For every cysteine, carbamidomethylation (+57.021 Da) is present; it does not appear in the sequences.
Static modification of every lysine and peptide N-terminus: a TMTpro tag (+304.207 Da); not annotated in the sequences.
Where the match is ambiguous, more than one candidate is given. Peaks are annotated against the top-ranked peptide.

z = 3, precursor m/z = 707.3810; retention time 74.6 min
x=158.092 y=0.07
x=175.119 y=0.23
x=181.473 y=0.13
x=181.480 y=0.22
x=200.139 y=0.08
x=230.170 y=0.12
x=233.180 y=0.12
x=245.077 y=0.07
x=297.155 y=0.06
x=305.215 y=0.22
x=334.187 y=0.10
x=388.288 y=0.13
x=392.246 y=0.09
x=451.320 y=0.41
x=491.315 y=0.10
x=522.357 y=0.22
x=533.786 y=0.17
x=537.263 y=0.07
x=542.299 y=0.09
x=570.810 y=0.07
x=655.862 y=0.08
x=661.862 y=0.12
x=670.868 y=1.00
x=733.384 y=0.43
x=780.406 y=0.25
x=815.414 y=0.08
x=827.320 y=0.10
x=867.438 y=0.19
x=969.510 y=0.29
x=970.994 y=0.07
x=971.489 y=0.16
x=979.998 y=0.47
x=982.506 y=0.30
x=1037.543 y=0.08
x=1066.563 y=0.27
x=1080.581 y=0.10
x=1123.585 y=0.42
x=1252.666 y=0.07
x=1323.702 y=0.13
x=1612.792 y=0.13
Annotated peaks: y1+ +R (175.119); y5+ (537.263); y7+ +PV (733.384); y10++ +PPR (542.299); y11++ +G (570.810); y13++ +SL (670.868); y16++ +SSD (815.414); b1+ +S (392.246); b2+ +V (491.315); b5+ +SSD (780.406); b6+ +S (867.438); b8+ +LG (1037.543); y1-NH3+ (158.092); y9-NH3+ (969.510); y10-NH3+ (1066.563); y10-NH3++ (533.786); y11-NH3+ (1123.585); y13-NH3+ (1323.702); y13-H2O++ (661.862); y16-NH3+ (1612.792); intact tag (305.215)
Candidate: SVSSDSLGPPRPVSTSSR (confident)
Mods: only the fixed ones
Formula: C82[13C]7H151N25[15N]2O32
Precursor error: +0.8 ppm
Backbone bonds with an ion: 9 of 17
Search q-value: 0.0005
Protein's organism: Mus musculus
Observed mass: 2119.121 Da
Stretches of unproven order: S3-D5, P9-R11, P12-V13, S14-S17

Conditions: Organisms in this study: Homo sapiens and Mus musculus. Sample details: run type: fraction series; material: hippocampus; tmt channels: wild type and Crbn knockout mice (4 each); fraction: 7. Digestion enzyme: trypsin. The instrument in this experiment was Orbitrap Eclipse; ions were fragmented by HCD.